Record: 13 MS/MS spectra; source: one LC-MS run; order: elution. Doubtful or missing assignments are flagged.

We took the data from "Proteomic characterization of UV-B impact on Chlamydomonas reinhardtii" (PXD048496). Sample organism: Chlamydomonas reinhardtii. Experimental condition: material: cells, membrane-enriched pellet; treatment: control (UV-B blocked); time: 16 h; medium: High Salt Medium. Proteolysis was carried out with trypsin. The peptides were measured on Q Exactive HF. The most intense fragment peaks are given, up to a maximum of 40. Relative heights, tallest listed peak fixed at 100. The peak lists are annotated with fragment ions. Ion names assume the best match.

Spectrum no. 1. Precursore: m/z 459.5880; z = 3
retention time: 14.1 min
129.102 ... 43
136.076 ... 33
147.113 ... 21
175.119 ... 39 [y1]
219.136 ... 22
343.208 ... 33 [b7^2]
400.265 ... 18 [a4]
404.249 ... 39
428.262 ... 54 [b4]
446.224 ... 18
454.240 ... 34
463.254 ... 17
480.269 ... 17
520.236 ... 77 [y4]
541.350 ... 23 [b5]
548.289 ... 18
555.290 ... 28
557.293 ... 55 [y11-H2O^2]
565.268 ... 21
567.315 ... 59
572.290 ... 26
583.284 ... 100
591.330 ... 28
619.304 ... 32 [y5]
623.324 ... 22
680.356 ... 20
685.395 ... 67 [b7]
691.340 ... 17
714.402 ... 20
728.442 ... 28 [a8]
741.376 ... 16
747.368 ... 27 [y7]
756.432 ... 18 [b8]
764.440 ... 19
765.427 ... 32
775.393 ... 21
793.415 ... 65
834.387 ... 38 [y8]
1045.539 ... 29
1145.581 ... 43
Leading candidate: RSAILSGAVDTER with an M+2 precursor
ID confidence: 90%
Close rivals: none found
Calculated mass: 1373.7263 Da | Intensity explained: 38% | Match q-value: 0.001 | Source protein: RRM domain-containing protein (CHLRE_16g659150v5, A0A2K3CTF1) | Position in protein: 380-392

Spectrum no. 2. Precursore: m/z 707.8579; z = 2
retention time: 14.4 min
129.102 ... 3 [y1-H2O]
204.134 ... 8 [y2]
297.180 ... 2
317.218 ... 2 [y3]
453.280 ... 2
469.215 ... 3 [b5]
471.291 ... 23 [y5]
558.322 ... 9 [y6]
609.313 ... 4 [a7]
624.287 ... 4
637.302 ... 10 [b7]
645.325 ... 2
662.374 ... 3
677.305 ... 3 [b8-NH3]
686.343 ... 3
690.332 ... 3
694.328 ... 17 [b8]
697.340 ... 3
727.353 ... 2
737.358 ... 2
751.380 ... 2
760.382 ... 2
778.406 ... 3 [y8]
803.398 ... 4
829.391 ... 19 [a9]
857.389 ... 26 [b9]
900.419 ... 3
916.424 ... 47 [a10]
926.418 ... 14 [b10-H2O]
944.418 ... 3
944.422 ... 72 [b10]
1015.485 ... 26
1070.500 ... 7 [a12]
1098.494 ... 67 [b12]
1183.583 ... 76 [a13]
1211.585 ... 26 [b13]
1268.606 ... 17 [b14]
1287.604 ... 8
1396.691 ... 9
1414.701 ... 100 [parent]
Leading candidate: RN[-17.0265]GTGPAGYSPGIGK
ID confidence: 70%
Close rivals: anything else, probability 30%

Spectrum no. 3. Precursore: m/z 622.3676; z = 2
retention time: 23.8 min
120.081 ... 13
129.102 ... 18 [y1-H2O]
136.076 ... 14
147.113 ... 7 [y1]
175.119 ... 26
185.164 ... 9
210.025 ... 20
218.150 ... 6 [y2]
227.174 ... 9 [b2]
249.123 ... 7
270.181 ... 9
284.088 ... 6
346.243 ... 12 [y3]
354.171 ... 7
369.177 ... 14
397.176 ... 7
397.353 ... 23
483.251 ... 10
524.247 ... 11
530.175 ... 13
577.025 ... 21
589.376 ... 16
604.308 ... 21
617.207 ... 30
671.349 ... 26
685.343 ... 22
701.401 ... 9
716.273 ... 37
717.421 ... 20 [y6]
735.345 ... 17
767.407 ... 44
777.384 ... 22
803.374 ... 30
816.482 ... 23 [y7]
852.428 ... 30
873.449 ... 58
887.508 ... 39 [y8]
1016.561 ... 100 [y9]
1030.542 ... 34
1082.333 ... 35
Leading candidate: LIEAVEELKAK with an M+1 precursor
ID confidence: 99%
Close rivals: none found
Calculated mass: 1241.7231 Da | Intensity explained: 27% | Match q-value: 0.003

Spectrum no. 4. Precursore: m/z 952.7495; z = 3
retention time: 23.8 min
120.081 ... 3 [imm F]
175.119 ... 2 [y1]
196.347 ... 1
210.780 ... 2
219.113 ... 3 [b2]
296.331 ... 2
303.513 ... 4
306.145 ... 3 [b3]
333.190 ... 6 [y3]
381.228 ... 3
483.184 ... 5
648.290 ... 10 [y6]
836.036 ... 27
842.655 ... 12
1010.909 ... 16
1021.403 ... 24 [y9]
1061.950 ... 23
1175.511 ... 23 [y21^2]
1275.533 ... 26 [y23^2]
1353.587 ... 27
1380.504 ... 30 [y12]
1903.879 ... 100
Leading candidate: FASAEEVTGQVEVKDEDEEDAEDTGR with an M+1 precursor
ID confidence: 90%
Close rivals: none found
Calculated mass: 2854.2264 Da | Intensity explained: 37% | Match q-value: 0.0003 | Source protein: PSP proline-rich domain-containing protein (CHLRE_12g514450v5, A0A2K3D3M7) | Position in protein: 147-172

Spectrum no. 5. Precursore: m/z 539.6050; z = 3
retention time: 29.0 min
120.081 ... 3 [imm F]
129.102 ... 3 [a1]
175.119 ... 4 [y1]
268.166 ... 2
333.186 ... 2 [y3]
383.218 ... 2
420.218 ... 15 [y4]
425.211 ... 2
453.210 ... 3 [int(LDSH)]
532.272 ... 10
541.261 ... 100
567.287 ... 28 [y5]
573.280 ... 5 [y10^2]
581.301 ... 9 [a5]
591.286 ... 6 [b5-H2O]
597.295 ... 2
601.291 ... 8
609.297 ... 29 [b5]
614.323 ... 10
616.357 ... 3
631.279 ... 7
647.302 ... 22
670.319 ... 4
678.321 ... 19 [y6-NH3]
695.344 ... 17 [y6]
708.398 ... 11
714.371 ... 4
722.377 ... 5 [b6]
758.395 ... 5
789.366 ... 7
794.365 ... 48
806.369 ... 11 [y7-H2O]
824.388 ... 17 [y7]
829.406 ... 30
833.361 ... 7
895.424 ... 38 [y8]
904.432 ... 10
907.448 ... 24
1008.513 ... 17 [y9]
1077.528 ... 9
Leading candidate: [+27.9949]-KLDSHLAEQFSTGR
ID confidence: 75%
Close rivals: K[+27.9949]LDSHLAEQFSTGR, probability 5%; anything else, probability 20%
The peaks do not settle the modification site.

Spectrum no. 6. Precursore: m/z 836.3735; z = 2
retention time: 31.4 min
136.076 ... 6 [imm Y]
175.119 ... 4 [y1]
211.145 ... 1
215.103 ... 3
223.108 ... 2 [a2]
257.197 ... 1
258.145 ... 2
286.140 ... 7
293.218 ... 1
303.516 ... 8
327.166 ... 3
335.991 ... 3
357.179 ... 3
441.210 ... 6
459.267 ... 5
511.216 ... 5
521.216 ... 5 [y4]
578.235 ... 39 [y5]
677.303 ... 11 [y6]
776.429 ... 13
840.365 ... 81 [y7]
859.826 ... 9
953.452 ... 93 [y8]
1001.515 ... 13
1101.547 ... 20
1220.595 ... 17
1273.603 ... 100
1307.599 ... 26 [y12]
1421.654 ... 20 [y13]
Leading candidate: YSNSD[-18.0106]GIIYVGC[+57.0215]GER
ID confidence: 70%
Close rivals: YSNS[-18.0106]DGIIYVGC[+57.0215]GER, probability 20%; anything else, probability 10%
The peaks do not settle the modification site.
Source protein: H(+)-transporting two-sector ATPase (CHLRE_10g461050v5, A8I164) | Position in protein: 259-273

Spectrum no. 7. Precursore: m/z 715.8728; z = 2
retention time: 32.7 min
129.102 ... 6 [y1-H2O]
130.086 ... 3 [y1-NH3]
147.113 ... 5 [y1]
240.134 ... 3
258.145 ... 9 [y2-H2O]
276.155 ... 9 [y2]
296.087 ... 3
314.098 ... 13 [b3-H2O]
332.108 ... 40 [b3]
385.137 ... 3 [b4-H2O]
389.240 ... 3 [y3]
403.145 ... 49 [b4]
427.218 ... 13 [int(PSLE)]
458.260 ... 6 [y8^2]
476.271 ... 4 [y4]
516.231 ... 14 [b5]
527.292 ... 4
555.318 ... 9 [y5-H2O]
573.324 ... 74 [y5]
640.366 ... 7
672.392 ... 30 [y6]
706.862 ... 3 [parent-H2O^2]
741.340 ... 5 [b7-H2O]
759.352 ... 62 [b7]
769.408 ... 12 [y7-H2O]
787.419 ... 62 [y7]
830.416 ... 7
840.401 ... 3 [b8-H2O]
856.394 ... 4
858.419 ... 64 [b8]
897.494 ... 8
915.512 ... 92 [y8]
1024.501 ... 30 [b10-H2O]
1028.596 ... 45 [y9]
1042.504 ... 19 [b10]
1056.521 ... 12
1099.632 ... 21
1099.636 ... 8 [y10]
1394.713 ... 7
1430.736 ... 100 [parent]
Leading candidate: [+27.9949]-SSEALKDVPSLEK
ID confidence: 90%
Close rivals: none found
Calculated mass: 1429.7300 Da | Intensity explained: 91% | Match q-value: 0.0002 | Source protein: ATP synthase subunit beta, mitochondrial (ATP2, P38482) | Position in protein: 518-530

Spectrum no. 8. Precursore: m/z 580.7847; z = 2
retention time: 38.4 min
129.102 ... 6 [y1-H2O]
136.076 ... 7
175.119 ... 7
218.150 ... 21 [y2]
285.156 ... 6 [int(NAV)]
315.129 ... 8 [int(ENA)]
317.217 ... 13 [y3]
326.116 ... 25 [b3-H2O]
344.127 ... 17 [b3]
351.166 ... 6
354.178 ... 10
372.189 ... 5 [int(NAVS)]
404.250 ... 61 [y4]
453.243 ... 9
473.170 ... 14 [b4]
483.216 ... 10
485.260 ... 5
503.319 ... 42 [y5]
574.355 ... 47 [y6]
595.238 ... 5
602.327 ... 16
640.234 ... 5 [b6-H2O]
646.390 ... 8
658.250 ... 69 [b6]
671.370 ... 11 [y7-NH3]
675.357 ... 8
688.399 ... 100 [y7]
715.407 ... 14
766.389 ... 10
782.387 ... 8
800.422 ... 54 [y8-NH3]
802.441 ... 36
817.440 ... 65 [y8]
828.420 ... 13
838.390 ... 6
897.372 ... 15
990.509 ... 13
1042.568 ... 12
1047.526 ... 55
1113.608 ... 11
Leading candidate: C[+39.9949]SLENAVSVAK
ID confidence: 70%
Close rivals: anything else, probability 30%

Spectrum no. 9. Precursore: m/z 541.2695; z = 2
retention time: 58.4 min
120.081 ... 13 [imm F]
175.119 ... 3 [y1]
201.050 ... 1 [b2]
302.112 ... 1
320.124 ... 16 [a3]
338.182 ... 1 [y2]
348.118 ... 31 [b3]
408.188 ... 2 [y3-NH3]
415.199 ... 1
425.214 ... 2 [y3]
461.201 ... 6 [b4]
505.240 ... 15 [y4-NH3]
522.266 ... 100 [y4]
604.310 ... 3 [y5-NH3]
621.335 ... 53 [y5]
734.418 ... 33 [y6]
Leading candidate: [+27.9949]-GDFLVPSYR
ID confidence: 90%
Close rivals: none found
Calculated mass: 1080.5240 Da | Intensity explained: 99% | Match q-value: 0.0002

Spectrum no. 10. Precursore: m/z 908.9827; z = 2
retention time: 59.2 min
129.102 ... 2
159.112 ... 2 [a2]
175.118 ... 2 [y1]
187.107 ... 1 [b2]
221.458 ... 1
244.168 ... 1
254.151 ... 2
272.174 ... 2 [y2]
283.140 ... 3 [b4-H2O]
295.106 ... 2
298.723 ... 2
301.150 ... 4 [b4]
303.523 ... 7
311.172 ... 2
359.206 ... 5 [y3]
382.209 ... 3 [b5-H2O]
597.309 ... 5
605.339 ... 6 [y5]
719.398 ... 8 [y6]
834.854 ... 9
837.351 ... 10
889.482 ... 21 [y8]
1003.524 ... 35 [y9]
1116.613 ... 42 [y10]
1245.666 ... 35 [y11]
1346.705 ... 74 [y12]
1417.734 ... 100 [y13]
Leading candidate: SVGGVATEINAVNFVSPR
ID confidence: 99%
Close rivals: none found
Calculated mass: 1815.9479 Da | Intensity explained: 89% | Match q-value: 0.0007 | Source protein: Photosystem II CP43 reaction center protein (psbC, P10898) | Position in protein: 394-411 | Specificity: one end was not made by the enzyme

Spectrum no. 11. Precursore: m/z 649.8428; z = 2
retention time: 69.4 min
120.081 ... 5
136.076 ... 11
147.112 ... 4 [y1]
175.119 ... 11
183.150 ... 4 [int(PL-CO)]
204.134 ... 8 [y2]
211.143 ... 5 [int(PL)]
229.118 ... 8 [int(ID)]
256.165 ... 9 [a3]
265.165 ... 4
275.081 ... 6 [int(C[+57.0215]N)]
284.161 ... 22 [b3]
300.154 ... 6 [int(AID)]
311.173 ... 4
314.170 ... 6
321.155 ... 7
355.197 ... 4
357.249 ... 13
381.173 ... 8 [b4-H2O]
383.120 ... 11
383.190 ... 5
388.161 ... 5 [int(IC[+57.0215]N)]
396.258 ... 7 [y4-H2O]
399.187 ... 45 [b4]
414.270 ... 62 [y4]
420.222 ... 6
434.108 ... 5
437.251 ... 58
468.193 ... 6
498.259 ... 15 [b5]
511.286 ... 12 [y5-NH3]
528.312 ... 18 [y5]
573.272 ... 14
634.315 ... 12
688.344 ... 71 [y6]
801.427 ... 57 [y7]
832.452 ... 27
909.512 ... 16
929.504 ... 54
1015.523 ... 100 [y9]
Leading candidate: [+27.9949]-AAIDVIC[+57.0215]NPLGK
ID confidence: 85%
Close rivals: anything else, probability 15%
Calculated mass: 1297.6700 Da | Intensity explained: 63% | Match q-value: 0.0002 | Source protein: ADP,ATP carrier protein (CHLRE_08g358526v5, A8JID6) | Position in protein: 496-507

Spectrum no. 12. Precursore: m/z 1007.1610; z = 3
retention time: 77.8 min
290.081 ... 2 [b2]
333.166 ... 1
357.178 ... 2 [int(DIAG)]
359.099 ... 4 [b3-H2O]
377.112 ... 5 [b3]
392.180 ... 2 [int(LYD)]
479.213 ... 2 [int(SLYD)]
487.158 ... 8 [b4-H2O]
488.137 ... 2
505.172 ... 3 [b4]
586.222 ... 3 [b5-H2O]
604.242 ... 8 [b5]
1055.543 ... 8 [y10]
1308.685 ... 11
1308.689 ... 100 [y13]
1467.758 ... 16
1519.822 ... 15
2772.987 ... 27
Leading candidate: [+27.9949]-M[+15.9949]NSQVSSLSLYDIAGTPGVAADVSHINTK
ID confidence: 40%
Close rivals: anything else, probability 60%

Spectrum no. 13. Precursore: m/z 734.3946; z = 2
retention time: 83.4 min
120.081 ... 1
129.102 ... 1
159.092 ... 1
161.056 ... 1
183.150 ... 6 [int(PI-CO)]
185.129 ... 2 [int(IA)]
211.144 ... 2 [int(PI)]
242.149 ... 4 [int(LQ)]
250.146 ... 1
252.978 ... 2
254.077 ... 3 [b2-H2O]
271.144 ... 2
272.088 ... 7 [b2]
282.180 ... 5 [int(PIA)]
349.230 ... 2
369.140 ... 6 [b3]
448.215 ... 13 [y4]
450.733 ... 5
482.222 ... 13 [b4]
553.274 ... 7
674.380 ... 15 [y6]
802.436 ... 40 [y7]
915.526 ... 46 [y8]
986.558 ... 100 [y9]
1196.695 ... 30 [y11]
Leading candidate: [+27.9949]-DQPIALQLLGSER
ID confidence: 85%
Close rivals: anything else, probability 15%
Calculated mass: 1466.7729 Da | Intensity explained: 92% | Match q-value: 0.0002 | Source protein: malate dehydrogenase (NADP(+)) (NADP-mdh, Q9FNS5) | Position in protein: 99-111